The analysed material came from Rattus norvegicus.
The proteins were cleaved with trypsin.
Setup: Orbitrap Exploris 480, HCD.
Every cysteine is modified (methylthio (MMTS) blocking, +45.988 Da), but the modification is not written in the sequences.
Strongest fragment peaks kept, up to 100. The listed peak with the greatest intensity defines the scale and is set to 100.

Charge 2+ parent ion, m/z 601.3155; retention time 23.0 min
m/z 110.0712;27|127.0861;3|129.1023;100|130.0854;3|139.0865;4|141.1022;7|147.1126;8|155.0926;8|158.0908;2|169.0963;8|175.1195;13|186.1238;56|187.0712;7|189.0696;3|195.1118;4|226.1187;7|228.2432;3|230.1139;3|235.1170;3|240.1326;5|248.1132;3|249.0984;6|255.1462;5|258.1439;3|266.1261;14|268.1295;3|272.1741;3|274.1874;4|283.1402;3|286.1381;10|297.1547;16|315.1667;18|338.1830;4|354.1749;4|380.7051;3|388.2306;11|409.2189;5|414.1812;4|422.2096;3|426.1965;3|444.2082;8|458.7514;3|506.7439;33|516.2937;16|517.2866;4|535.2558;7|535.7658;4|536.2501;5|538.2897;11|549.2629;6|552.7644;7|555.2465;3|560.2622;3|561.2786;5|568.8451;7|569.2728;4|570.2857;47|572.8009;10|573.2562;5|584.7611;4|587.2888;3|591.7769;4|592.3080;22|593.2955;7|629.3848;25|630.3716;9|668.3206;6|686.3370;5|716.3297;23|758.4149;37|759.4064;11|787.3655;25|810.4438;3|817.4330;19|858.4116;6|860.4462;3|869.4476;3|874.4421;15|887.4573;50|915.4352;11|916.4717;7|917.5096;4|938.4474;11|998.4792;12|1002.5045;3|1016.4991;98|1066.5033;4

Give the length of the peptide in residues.
The peptide is 10 residues long.

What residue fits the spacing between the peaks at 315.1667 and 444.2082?
The gap amounts to 129.0415; the matching residue is glutamate (E) at residue mass 129.0426.

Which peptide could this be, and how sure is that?
GKEEELQNVR, 0.99

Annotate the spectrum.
{"175.12": "y1", "274.19": "y2", "388.23": "y3", "516.29": "y4", "758.41": "y6", "887.46": "y7", "1016.50": "y8", "572.80": "y9++", "186.12": "b2", "315.17": "b3", "444.21": "b4", "573.26": "b5", "686.34": "b6", "158.09": "y1-NH3", "869.45": "y7-H2O", "998.48": "y8-H2O", "169.10": "b2-NH3", "297.15": "b3-H2O", "426.20": "b4-H2O", "555.25": "b5-H2O", "668.32": "b6-H2O", "592.31": "prec-H2O++", "240.13": "int(KE-H2O)", "258.14": "int(KE)"}

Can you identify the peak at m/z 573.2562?
The ion b5 gives the peak at m/z 573.2562; it corresponds to the first 5 residues (GKEEE), charge 1+.